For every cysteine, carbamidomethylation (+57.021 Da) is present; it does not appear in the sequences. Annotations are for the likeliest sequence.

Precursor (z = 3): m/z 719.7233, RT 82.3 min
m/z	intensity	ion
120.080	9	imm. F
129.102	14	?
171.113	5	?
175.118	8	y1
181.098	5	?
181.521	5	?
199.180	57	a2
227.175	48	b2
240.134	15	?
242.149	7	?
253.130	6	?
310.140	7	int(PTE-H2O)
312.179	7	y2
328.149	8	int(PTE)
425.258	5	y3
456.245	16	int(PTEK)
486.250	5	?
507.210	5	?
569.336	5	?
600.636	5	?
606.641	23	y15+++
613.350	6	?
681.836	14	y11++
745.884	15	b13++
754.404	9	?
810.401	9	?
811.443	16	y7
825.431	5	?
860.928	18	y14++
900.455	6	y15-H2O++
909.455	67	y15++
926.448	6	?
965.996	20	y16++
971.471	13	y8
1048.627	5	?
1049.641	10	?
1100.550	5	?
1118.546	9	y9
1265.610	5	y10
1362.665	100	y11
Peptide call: IILPTEKPFFCGSELLHR
Reliability: high
Modified residues: only the fixed ones
Formula: C100H157N25O26S
Mass error: +1.3 ppm
Protein match: Peptidase M16 family potein, putative (TGME49_236210, A0A125YS93)
Protein positions: 283-300
Observed mass: 2156.148 Da
Order taken from the database: T5-K7, G12-S13, E14-L15

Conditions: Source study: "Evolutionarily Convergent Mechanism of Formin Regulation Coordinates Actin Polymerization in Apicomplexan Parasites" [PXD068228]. The sample was obtained from Toxoplasma gondii ME49. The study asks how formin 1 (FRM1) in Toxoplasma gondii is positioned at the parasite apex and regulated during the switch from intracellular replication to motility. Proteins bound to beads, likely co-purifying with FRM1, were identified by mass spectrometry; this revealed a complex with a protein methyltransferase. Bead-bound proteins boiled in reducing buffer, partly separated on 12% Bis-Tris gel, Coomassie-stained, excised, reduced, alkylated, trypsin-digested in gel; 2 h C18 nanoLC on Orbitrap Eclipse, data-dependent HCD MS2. Experimental condition: strain: ME49; extract: in-gel tryptic digest. Digested with trypsin. Instrument used: Orbitrap Eclipse.